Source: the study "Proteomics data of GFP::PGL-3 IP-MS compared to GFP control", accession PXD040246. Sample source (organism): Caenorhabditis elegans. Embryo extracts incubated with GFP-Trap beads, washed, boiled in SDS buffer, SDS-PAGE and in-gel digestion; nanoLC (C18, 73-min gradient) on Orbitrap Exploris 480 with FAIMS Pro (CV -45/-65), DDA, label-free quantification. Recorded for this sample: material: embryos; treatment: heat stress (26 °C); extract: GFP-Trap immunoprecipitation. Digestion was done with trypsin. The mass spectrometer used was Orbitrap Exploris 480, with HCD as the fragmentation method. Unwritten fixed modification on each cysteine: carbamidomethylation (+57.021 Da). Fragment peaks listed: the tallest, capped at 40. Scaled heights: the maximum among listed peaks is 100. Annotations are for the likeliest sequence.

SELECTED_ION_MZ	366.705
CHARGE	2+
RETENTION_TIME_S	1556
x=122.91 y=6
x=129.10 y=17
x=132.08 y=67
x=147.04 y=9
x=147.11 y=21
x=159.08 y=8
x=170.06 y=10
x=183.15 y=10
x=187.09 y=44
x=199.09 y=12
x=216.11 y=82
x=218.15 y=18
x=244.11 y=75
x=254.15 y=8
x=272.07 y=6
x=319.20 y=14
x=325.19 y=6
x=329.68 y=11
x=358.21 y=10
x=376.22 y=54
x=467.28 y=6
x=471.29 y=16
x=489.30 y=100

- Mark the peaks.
  * 147.11 = y1
* 218.15 = y2
* 319.20 = y3
* 376.22 = y4
* 489.30 = y5
* 244.11 = b2
* 129.10 = y1-H2O
* 358.21 = y4-H2O
* 471.29 = y5-H2O
* 329.68 = y6-NH3 2+
* 216.11 = a2
* 159.08 = GT internal

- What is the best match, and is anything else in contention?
  GWLGTAK
Chance of being right: 0.99
Also possible: n/a

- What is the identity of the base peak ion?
  m/z 489.30 is due to y5, that is, the last 5 residues (LGTAK), charge 1+.

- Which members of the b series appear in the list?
  b2.

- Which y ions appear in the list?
  y1, y2, y3, y4 and y5.